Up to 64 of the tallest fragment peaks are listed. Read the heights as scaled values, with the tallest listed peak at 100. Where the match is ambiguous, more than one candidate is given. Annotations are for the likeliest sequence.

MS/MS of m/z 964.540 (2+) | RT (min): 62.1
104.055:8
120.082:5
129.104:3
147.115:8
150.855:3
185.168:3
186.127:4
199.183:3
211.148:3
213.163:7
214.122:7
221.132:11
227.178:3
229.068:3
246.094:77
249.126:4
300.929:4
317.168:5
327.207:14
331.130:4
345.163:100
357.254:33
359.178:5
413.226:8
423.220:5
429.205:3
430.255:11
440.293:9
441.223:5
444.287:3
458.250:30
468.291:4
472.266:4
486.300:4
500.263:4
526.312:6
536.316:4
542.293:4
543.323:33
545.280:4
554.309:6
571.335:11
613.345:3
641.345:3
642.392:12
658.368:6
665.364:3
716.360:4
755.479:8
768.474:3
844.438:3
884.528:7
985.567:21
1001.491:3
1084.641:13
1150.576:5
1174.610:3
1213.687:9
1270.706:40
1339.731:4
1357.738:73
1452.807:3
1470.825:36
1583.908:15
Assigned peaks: [(147.115, "y1 +K"), (357.254, "y3 +PL"), (486.300, "y4 +E"), (543.323, "y5 +G"), (642.392, "y6 +V"), (755.479, "y7 +L"), (884.528, "y8 +E"), (985.567, "y9 +T"), (1084.641, "y10 +V"), (1213.687, "y11 +E"), (1270.706, "y12 +G"), (1357.738, "y13 +S"), (1470.825, "y14 +L"), (1583.908, "y15 +L"), (246.094, "b2 +MN"), (345.163, "b3 +V"), (458.250, "b4 +L"), (571.335, "b5 +L"), (658.368, "b6 +S"), (844.438, "b8 +GE"), (129.104, "y1-H2O"), (468.291, "y4-H2O"), (1339.731, "y13-H2O"), (1452.807, "y14-H2O"), (229.068, "b2-NH3"), (441.223, "b4-NH3"), (554.309, "b5-NH3"), (641.345, "b6-NH3"), (317.168, "a3"), (430.255, "a4"), (185.168, "int VL-CO"), (186.127, "int NV-CO"), (199.183, "int LL-CO"), (211.148, "int PL"), (213.163, "int VL"), (214.122, "int NV"), (227.178, "int LL"), (327.207, "int NVL"), (440.293, "int NVLL"), (104.055, "imm(M)")]
Top candidate: MNVLLSGEVTELVGEPLK
Certainty: confident, 99%
Mods: none
Share of listed intensity explained: 86%
Cleavages seen: 15 of 17
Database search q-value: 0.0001
Order not fixed by the main ion series: M1-N2, P16-L17

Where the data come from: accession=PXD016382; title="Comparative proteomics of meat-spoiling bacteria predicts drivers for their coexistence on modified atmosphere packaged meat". Experimental condition: material: bacterial cells; medium: meat simulation medium; time: exponential growth phase. Digestion: trypsin. Fragmentation was carried out by HCD, with Q Exactive HF-X as the instrument.